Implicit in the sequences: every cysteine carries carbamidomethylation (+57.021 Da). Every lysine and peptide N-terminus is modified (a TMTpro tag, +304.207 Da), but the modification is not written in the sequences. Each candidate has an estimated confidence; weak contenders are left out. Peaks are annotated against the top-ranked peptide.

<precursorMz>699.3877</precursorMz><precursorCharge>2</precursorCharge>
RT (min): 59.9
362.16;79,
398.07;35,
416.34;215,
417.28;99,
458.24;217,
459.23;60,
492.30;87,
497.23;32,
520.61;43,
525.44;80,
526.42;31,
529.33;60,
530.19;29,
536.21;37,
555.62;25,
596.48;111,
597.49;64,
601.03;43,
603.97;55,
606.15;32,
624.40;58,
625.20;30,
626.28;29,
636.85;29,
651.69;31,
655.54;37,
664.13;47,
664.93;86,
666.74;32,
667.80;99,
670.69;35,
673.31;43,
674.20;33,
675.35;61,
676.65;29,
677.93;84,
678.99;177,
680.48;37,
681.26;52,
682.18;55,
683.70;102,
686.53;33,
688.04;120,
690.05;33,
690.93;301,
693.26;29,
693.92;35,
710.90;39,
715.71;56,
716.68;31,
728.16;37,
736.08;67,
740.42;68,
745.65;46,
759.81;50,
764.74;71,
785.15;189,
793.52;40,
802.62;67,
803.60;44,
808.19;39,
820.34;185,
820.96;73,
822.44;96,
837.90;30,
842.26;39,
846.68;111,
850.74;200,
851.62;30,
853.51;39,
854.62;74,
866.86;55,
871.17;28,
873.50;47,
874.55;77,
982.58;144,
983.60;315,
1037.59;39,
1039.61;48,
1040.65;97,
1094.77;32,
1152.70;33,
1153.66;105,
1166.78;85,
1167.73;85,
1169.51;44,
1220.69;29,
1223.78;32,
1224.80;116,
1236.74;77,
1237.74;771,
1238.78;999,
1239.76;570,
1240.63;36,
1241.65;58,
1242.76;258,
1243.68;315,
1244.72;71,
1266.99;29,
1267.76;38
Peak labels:
y4: 416.34
y8: 802.62
y9: 873.50
b2: 525.44
b3: 596.48
b4: 683.70
b5: 740.42
b6: 853.51
b7: 982.58
b8: 1039.61
b9: 1152.70
b10: 1223.78
a4: 655.54
b2 isotope: 526.42
y8 isotope: 803.60
Best match: GYASGLEGIAR
Posterior probability: 90%
Elemental formula: C55[13C]7H101N15[15N]2O19
Calculated mass: 1396.7635 Da
Precursor error: -1.9 ppm
Bonds covered: 9 of 10
From protein: TerD family protein (DEJ46_17835, A0A5P2ARK5)
Location: 175-185
Organism: Streptomyces venezuelae
Termini: one end was not made by the enzyme

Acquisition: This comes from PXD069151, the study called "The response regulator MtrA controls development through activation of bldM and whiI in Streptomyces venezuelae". Species of origin: Streptomyces venezuelae. Digestion protease: trypsin. Mass spectrometer: Orbitrap Eclipse. Fragmentation method: CID. Fragment masses are of low resolution, good to about 0.5 m/z.